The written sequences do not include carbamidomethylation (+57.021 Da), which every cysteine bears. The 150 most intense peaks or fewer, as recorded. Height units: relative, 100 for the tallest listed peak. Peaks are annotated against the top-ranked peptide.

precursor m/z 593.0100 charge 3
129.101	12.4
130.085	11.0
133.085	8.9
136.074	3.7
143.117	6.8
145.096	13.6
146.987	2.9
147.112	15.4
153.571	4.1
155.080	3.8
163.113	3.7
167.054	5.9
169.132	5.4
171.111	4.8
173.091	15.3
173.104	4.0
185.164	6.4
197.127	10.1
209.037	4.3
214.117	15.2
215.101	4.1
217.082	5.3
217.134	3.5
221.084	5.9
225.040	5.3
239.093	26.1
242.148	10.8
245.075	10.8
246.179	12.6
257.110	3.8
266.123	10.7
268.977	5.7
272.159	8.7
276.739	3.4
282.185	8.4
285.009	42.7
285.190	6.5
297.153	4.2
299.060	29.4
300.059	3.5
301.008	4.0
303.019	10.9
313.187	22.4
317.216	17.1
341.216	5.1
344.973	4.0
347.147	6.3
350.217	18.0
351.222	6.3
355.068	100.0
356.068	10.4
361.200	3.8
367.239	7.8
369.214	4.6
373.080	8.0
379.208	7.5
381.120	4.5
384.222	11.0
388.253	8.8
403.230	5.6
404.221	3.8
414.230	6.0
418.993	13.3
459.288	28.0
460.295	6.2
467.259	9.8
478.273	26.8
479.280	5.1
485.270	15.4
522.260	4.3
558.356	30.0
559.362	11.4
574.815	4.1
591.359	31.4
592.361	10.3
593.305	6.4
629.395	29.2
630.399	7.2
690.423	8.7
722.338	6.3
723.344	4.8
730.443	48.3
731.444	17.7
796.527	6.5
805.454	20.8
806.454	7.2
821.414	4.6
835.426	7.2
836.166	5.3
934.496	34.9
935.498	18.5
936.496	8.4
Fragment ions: 147.112 is y1, 246.179 is y2, 317.216 is y3, 388.253 is y4, 459.288 is y5, 558.356 is y6, 629.395 is y7, 730.443 is y8, 350.217 is b3, 478.273 is b4, 591.359 is b5, 690.423 is b6, 805.454 is b7, 403.230 is b7++, 934.496 is b8, 574.815 is b10++, 129.101 is y1-H2O, 130.085 is y1-NH3, 185.164 is a2, 214.117 is AAA internal, 242.148 is AVA internal, 272.159 is TAV internal, 313.187 is AVAA internal, 341.216 is QIV internal, 379.208 is IHQ internal, 351.222 is b3 isotope, 460.295 is y5 isotope, 479.280 is b4 isotope, 559.362 is y6 isotope, 592.361 is b5 isotope, 630.399 is y7 isotope, 731.444 is y8 isotope, 806.454 is b7 isotope, 935.498 is b8 isotope, 936.496 is b8 2nd isotope
Rank 1: VIHQIVDEITAVAAAVK
Conf.: high, 99%
Mods: none
Molecular formula: C80H137N21O24
Calculated monoisotopic mass: 1776.0145 Da
Intensity explained: 50%
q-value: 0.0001
Organism: Nitrospira moscoviensis
Measured neutral mass: 1776.008 Da
Residues the ladder does not order: V1-H3

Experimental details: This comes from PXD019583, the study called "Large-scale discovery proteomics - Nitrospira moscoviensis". This sample is of Nitrospira moscoviensis origin. The sample: run type: fraction series; strain: M-1; genome: NZ_CP011801.1; material: cells; medium: NOB mineral salts medium with nitrite; setting: membrane bioreactor, steady state; extract: soluble protein fraction, high pH reversed-phase fractionated; fraction: high pH fraction 7. Enzyme: trypsin. Mass spectrometer used: Q Exactive.